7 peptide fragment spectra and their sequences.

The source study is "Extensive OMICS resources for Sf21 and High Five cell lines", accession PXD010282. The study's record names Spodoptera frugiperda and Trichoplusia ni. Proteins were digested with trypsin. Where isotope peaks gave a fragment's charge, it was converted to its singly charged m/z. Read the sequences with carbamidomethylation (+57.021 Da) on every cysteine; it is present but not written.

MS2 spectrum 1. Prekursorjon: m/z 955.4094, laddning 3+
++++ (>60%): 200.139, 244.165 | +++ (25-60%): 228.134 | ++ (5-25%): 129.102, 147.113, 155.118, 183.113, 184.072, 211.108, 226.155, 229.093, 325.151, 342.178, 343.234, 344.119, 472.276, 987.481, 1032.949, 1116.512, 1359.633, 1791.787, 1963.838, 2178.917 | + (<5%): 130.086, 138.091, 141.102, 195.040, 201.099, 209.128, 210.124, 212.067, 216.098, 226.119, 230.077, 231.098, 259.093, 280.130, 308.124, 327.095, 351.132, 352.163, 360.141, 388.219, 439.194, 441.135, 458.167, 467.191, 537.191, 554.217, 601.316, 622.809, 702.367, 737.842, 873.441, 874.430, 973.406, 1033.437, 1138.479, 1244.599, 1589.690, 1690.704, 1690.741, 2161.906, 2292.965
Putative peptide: NLNNDNNTGETSDDDKENGNTEEVPK at M+1 (confident, 99%)
Intensity explained: 82%
Cleavages seen: 18 of 25
Protein: ATP-dependent RNA helicase (LOC118277479, A0A9R0DG59)
Location: 118-143
Assigned peaks: 129.102 = y1-H2O, 130.086 = y1-NH3, 147.113 = y1, 200.139 = a2, 201.099 = int. NN-CO, 210.124 = b2-H2O, 211.108 = b2-NH3, 216.098 = int. NT, 226.155 = y2-H2O, 228.134 = b2, 229.093 = int. NN, 230.077 = int. ND, 231.098 = int. ET, 244.165 = y2, 259.093 = int. EE, 325.151 = b3-NH3, 342.178 = b3, 343.234 = y3, 344.119 = int. NND, 360.141 = int. TEE, 439.194 = b4-NH3, 472.276 = y4, 554.217 = b5-NH3, 601.316 = y5, 622.809 = y11++, 702.367 = y6, 737.842 = y13++, 973.406 = y18-H2O++, 987.481 = y9, 1032.949 = y19++, 1116.512 = y10, 1138.479 = y21-NH3++, 1244.599 = y11, 1359.633 = y12, 1589.690 = y14, 1963.838 = y18, 2161.906 = y20-NH3, 2178.917 = y20, 2292.965 = y21

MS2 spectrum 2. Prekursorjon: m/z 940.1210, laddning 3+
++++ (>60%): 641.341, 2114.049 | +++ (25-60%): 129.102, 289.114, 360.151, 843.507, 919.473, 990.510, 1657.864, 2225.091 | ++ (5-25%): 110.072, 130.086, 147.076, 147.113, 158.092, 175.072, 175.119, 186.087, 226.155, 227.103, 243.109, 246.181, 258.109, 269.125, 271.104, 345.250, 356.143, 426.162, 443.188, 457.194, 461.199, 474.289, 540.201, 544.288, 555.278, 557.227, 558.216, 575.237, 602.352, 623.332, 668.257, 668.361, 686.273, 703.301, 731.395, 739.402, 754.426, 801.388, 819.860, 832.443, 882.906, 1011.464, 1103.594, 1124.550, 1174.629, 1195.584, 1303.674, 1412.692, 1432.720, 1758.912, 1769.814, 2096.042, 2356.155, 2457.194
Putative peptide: SSNATNQPEETPKEEALASTEQEVVK at M+2 (confident, 99%)
Intensity explained: 73%
Cleavages seen: 21 of 25
Protein: SFRICE_000815 (SFRICE_000815, A0A2H1WKT5)
Location: 1403-1428
Assigned peaks: 129.102 = y1-H2O, 130.086 = y1-NH3, 147.076 = a2, 147.113 = y1, 158.092 = int. NA-CO, 175.072 = b2, 186.087 = int. NA, 226.155 = int. PK, 227.103 = int. PE, 243.109 = int. NQ, 246.181 = y2, 258.109 = int. EQ, 271.104 = b3-H2O, 289.114 = b3, 345.250 = y3, 356.143 = int. PEE, 360.151 = b4, 443.188 = b5-H2O, 457.194 = int. PEET, 461.199 = b5, 474.289 = y4, 555.278 = int. PKEEA, 557.227 = b6-H2O, 558.216 = b6-NH3, 575.237 = b6, 602.352 = y5, 668.361 = int. PKEEAL, 686.273 = b7-NH3, 703.301 = b7, 731.395 = y6, 832.443 = y7, 919.473 = y8, 990.510 = y9, 1103.594 = y10, 1174.629 = y11, 1303.674 = y12, 1432.720 = y13, 1657.864 = y15, 1758.912 = y16, 2096.042 = y19-H2O, 2114.049 = y19, 2225.091 = y20-NH3, 2356.155 = y21, 2457.194 = y22

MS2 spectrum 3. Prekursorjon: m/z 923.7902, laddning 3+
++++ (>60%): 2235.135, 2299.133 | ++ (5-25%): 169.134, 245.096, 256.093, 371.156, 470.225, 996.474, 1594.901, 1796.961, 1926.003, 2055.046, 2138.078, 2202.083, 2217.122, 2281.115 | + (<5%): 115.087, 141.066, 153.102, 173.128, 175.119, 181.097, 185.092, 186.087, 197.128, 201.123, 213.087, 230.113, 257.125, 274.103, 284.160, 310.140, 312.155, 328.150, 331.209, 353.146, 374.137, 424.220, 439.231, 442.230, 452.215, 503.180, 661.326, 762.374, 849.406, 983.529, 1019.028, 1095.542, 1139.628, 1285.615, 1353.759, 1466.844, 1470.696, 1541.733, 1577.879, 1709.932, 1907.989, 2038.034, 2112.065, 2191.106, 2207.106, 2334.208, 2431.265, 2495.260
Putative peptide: GTDPVPM[+15.9949]EESDQLTIRPLGAGQEVGR at M+1 (fairly confident, 95%)
Intensity explained: 84%
Cleavages seen: 15 of 25
Assigned peaks: 141.066 = b2-H2O, 169.134 = int. PV-CO, 175.119 = y1, 185.092 = int. DP-CO, 186.087 = int. GQ, 197.128 = int. PV, 213.087 = int. DP, 245.096 = int. PM[+15.9949], 256.093 = b3-H2O, 257.125 = int. AGQ, 274.103 = b3, 312.155 = int. DPV, 331.209 = y3, 353.146 = b4-H2O, 371.156 = b4, 374.137 = int. PM[+15.9949]E, 442.230 = a5, 452.215 = b5-H2O, 470.225 = b5, 503.180 = int. PM[+15.9949]EE, 983.529 = y10, 1019.028 = y19-H2O++, 1139.628 = y11, 1353.759 = y13, 1466.844 = y14, 1577.879 = y15-NH3, 1594.901 = y15, 1709.932 = y16, 1796.961 = y17, 1907.989 = y18-H2O, 1926.003 = y18, 2038.034 = y19-NH3, 2055.046 = y19, 2138.078 = y20-CH4SO, 2202.083 = y20, 2235.135 = y21-CH4SO, 2281.115 = y21-H2O, 2299.133 = y21, 2334.208 = y22-CH4SO, 2431.265 = y23-CH4SO, 2495.260 = y23

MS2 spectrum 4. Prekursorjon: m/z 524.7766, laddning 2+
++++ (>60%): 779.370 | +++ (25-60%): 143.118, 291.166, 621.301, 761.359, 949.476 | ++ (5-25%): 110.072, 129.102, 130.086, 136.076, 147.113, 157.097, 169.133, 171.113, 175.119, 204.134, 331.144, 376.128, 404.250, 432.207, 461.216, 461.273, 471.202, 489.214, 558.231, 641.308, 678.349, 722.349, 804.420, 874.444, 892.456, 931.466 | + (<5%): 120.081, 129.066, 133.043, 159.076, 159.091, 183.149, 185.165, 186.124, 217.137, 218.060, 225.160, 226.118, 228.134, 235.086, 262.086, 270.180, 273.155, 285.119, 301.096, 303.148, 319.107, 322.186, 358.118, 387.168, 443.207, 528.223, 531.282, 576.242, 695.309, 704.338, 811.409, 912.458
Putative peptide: VGIGTCGISGK (confident, 99%)
Error: +0.3 ppm
Intensity explained: 77%
Cleavages seen: 10 of 10
Assigned peaks: 129.102 = a2, 130.086 = y1-NH3, 133.043 = C(cam) immonium, 143.118 = int. GI-CO, 147.113 = y1, 157.097 = b2, 159.076 = int. GT, 171.113 = int. GI, 186.124 = y2-H2O, 204.134 = y2, 218.060 = int. CG, 228.134 = int. GIG, 262.086 = int. TC, 270.180 = b3, 273.155 = y3-H2O, 291.166 = y3, 301.096 = int. GTC-H2O, 319.107 = int. GTC, 331.144 = int. CGI, 376.128 = int. GTCG, 404.250 = y4, 461.273 = y5, 621.301 = y6, 704.338 = y7-H2O, 722.349 = y7, 761.359 = y8-H2O, 779.370 = y8, 874.444 = y9-H2O, 892.456 = y9, 931.466 = y10-H2O, 949.476 = y10

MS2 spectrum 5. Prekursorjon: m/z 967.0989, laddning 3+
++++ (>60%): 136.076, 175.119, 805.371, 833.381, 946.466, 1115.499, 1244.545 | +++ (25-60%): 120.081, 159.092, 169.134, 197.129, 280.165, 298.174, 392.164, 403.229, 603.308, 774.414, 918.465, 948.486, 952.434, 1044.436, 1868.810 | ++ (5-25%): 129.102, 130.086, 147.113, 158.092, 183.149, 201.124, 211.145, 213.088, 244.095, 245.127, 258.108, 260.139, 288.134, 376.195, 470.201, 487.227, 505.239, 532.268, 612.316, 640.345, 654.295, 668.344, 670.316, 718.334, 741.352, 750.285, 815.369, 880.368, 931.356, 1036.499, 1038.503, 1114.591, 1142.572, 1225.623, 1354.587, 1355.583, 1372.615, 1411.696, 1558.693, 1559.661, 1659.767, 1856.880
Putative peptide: S[+79.9663]REDLSYIPVTWQEYFSDAELDR (fairly confident, 85%) / SREDLS[+79.9663]YIPVTWQEYFSDAELDR (doubtful, 10%)
Error: -0.0 ppm
Intensity explained: 73%
Cleavages seen: 13 of 22
Assigned peaks (best match): 120.081 = F immonium, 136.076 = Y immonium, 158.092 = y1-NH3, 159.092 = W immonium, 169.134 = int. PV-CO, 175.119 = y1, 183.149 = int. IP-CO, 197.129 = int. PV, 201.124 = int. LS, 211.145 = int. IP, 258.108 = int. QE, 260.139 = int. TW-CO, 280.165 = int. PVT-H2O, 288.134 = int. TW, 298.174 = int. PVT, 403.229 = y3, 470.201 = b4-H3PO4, 532.268 = y4, 603.308 = y5, 612.316 = int. PVTWQ, 670.316 = b6-H3PO4, 718.334 = y6, 741.352 = int. PVTWQE, 750.285 = b6-H2O, 805.371 = y7, 833.381 = b7-H3PO4, 931.356 = b7, 946.466 = b8-H3PO4, 952.434 = y8, 1044.436 = b8, 1115.499 = y9, 1142.572 = b10-H3PO4, 1244.545 = y10, 1354.587 = y11-H2O, 1355.583 = y11-NH3, 1372.615 = y11, 1558.693 = y12

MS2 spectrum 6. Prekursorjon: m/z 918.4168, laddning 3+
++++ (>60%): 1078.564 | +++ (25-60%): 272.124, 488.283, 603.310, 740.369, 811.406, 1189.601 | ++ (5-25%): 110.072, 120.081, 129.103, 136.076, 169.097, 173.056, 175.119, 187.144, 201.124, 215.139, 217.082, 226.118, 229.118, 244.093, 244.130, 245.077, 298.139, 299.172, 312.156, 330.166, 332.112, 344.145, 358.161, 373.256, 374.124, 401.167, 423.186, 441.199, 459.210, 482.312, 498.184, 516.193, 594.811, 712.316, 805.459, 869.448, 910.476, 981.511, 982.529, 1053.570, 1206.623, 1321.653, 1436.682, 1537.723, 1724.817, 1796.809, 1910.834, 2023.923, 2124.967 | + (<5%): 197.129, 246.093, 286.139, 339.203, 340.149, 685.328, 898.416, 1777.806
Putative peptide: DGVEDLTLDEETDDQPAVAHN[+0.9840]DVVR (confident, 99%)
Error: -0.9 ppm
Intensity explained: 85%
Cleavages seen: 21 of 24
Assigned peaks: 110.072 = H immonium, 169.097 = int. PA, 173.056 = b2, 175.119 = y1, 187.144 = int. LT-CO, 197.129 = int. LT-H2O, 201.124 = int. VE-CO, 215.139 = int. LT, 217.082 = int. TD, 226.118 = int. QP, 229.118 = int. VE, 244.093 = int. DQ, 244.130 = a3, 245.077 = int. ED, 272.124 = b3, 286.139 = int. GVE, 312.156 = int. DLT-H2O, 330.166 = int. DLT, 332.112 = int. TDD, 339.203 = int. PAVA, 340.149 = int. EDL-H2O, 344.145 = int. VED, 358.161 = int. EDL, 373.256 = y3, 401.167 = b4, 459.210 = int. EDLT, 488.283 = y4, 498.184 = b5-H2O, 516.193 = b5, 594.811 = y11-H2O++, 603.310 = y5, 712.316 = b7-H2O, 740.369 = y6, 811.406 = y7, 898.416 = y16++, 910.476 = y8, 981.511 = y9, 1078.564 = y10, 1189.601 = y11-NH3, 1206.623 = y11, 1321.653 = y12, 1436.682 = y13, 1537.723 = y14, 1777.806 = y16-H2O, 1910.834 = y17, 2023.923 = y18, 2124.967 = y19

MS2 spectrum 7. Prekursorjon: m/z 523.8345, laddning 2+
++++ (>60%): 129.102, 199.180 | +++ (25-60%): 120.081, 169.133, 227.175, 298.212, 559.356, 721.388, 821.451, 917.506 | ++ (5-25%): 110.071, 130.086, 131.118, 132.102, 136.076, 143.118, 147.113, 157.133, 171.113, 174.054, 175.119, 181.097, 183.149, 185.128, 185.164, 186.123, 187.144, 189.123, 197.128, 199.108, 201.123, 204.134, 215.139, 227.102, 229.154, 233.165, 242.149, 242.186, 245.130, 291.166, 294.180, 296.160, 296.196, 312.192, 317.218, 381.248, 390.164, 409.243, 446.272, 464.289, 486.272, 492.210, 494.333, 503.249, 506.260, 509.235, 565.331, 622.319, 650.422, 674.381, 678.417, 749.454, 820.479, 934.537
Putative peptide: ILAALTFLGK (confident, 99%)
Error: +0.8 ppm
Intensity explained: 36%
Cleavages seen: 8 of 9
Assigned peaks: 120.081 = F immonium, 129.102 = y1-H2O, 130.086 = y1-NH3, 147.113 = y1, 186.123 = y2-H2O, 199.180 = a2, 204.134 = y2, 227.175 = b2, 298.212 = b3, 317.218 = y3, 446.272 = y4-H2O, 464.289 = y4, 565.331 = y5, 678.417 = y6, 749.454 = y7